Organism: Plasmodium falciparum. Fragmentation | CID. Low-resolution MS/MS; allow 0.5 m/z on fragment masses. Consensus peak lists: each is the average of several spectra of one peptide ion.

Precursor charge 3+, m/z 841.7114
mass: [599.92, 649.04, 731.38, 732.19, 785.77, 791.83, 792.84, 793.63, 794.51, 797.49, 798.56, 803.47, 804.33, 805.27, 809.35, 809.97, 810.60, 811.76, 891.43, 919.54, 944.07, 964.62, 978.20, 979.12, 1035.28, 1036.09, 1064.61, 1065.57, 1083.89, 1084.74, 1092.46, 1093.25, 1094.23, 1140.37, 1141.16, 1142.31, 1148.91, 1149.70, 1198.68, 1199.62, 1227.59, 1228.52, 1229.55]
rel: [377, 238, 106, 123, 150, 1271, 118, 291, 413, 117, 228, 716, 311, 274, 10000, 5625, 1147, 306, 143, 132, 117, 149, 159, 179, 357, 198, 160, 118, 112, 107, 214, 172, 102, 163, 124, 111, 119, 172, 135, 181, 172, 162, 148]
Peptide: KINLC(cam)NSAYYPHC(cam)TYS(ph)NPLK [60%] / KINLC(cam)NSAYYPHC(cam)T(ph)YSNPLK [35%]
Peak identities for the leading candidate: y10 2+ 649.04, y13-H3PO4 2+ 798.56, y18-H3PO4 2+ 1092.46, b17-H3PO4 2+ 1035.28, parent-H3PO4 3+ 809.35